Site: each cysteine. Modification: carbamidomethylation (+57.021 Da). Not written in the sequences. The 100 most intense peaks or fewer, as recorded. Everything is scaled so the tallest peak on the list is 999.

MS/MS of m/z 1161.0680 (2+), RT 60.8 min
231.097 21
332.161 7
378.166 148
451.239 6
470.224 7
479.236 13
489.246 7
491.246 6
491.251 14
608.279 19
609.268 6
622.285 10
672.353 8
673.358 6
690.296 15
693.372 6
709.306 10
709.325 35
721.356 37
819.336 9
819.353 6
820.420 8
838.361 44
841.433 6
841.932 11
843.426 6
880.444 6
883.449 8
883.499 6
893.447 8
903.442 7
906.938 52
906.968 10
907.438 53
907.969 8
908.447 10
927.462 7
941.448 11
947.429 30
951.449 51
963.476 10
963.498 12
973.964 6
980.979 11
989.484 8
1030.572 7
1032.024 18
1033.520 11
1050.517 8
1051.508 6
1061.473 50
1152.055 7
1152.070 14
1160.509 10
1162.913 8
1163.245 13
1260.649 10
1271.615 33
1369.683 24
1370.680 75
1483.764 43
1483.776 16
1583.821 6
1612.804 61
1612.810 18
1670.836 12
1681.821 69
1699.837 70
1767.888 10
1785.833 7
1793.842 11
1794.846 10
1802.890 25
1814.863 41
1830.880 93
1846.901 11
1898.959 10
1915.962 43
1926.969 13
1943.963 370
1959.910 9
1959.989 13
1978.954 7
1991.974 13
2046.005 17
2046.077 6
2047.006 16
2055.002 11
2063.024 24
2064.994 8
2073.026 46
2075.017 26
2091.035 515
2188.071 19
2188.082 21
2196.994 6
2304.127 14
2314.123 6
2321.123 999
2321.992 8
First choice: TGDTLSDEKNPIVLESMIFPD
Chance of being right: 99%
Mods: none | Formula: C101H161N23O37S | Theoretical neutral mass: 2320.1144 Da | Error: +3.0 ppm | Bonds covered: 13 of 20 | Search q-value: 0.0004 | Measured neutral mass: 2320.121 Da
What each peak is: 231.097 -> y2 | 332.161 -> internal SMI | 378.166 -> y3 | 470.224 -> b5-H2O | 479.236 -> internal SMIF | 491.251 -> y4 | 622.285 -> y5 | 690.296 -> b7 | 709.325 -> y6 | 819.336 -> b8 | 838.361 -> y7 | 906.938 -> b17-H2O++ | 907.438 -> b17-H2O++ isotope | 947.429 -> b9 | 951.449 -> y8 | 963.476 -> b18-H2O++ | 1050.517 -> y9 | 1061.473 -> b10 | 1152.055 -> parent-H2O++ | 1260.649 -> y11 | 1271.615 -> b12 | 1370.680 -> b13 | 1483.764 -> b14 | 1612.804 -> b15 | 1681.821 -> b16-H2O | 1699.837 -> b16 | 1802.890 -> a17 | 1830.880 -> b17 | 1915.962 -> a18 | 1943.963 -> b18 | 2063.024 -> a19 | 2073.026 -> b19-H2O | 2091.035 -> b19 | 2188.082 -> b20 | 2321.123 -> parent

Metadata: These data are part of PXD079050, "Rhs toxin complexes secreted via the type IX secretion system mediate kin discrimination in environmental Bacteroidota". Sample: Chryseobacterium nematophagum. Conditions of this sample: material: culture supernatant (secreted proteins); time: overnight culture; extract: TCA precipitation. Proteins were digested with trypsin. The measurements were made on timsTOF HT.